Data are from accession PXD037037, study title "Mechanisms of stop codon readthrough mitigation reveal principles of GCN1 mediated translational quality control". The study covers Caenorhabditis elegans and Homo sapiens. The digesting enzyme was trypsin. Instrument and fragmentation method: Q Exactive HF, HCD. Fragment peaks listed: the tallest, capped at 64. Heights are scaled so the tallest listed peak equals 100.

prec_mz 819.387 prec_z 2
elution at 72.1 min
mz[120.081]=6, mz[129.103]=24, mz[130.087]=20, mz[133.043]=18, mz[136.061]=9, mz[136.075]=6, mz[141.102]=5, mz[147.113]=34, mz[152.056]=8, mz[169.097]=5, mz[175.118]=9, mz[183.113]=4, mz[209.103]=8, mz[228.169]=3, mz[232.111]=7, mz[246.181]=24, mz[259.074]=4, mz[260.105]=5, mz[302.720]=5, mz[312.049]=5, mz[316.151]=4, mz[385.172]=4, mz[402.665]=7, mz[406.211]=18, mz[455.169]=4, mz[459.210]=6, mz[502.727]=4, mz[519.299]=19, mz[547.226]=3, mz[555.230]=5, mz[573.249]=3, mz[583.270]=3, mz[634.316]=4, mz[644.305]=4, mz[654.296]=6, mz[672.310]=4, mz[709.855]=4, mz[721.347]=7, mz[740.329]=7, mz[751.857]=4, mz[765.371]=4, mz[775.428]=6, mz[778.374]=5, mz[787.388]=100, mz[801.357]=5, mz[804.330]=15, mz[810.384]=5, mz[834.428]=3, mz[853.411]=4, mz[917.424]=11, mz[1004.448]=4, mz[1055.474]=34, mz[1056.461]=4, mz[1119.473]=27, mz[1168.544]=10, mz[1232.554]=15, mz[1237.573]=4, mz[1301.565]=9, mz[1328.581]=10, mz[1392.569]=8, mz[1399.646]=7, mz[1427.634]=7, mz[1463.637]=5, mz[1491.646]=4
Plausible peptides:
#1 [Acetyl]-SM[Oxidation]NRQEISDLC[Carbamidomethyl]VK	99%
PTMs: acetylation on the N-terminus, oxidation on M2 and carbamidomethylation on C11
Molecular formula: C65H112N20O25S2
Backbone bonds with an ion: 8 of 12
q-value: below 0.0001
Order not shown by the fragments: S1-R4, Q5-E6
What each peak is:
| m/z | ion |
|---|---|
| 129.103 | y(1)-H2O |
| 130.087 | y(1)-NH3 |
| 133.043 | immonium C(cam) |
| 147.113 | y(1) |
| 228.169 | y(2)-H2O |
| 246.181 | y(2) |
| 259.074 | b(2)-H2O |
| 316.151 | int ISD |
| 402.665 | b(6)²⁺ |
| 406.211 | y(3) |
| 459.210 | b(7)²⁺ |
| 502.727 | b(8)²⁺ |
| 519.299 | y(4) |
| 547.226 | b(4) |
| 634.316 | y(5) |
| 721.347 | y(6) |
| 740.329 | b(6)-CH4SO |
| 787.388 | precursor-CH4SO²⁺ |
| 804.330 | b(6) |
| 810.384 | precursor-H2O²⁺ |
| 834.428 | y(7) |
| 853.411 | b(7)-CH4SO |
| 917.424 | b(7) |
| 1004.448 | b(8) |
| 1055.474 | b(9)-CH4SO |
| 1119.473 | b(9) |
| 1232.554 | b(10) |
| 1328.581 | b(11)-CH4SO |
| 1392.569 | b(11) |
| 1491.646 | b(12) |